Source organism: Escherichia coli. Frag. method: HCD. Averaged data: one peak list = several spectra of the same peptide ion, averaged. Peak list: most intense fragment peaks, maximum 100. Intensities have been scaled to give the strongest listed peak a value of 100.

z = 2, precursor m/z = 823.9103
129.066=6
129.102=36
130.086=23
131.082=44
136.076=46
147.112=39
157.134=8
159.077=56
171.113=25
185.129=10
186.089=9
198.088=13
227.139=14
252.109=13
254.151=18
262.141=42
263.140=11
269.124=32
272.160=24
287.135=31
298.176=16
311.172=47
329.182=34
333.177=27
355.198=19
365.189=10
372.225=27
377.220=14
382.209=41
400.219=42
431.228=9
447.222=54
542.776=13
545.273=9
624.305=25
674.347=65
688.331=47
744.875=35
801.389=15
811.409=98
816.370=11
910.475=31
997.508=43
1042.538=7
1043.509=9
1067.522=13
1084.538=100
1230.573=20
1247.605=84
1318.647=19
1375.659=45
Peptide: SALGAYSSVHNINADK
Probability: 0.99
Close rivals: n/a
Theoretical neutral mass: 1645.8060 Da
Intensity explained: 88%
Residues the ladder does not order: S1-A2, N11-I12
Peak assignments:
129.066 int(GA)
129.102 y1-H2O
130.086 y1-NH3
131.082 a2
136.076 immonium Y
147.112 y1
157.134 int(AL-CO)
159.077 b2
171.113 int(LG)
185.129 int(AL)
186.089 int(NA)
252.109 int(HN)
254.151 b3-H2O
262.141 y2
263.140 y2 isotope
272.160 b3
311.172 b4-H2O
329.182 b4
333.177 y3
365.189 int(HNI)
372.225 a5
382.209 b5-H2O
400.219 b5
447.222 y4
542.776 y10 2+
545.273 b6-H2O
624.305 y11 2+
674.347 y6
688.331 y13 2+
744.875 y14 2+
811.409 y7
910.475 y8
997.508 y9
1067.522 y10-NH3
1084.538 y10
1230.573 y11-NH3
1247.605 y11
1318.647 y12
1375.659 y13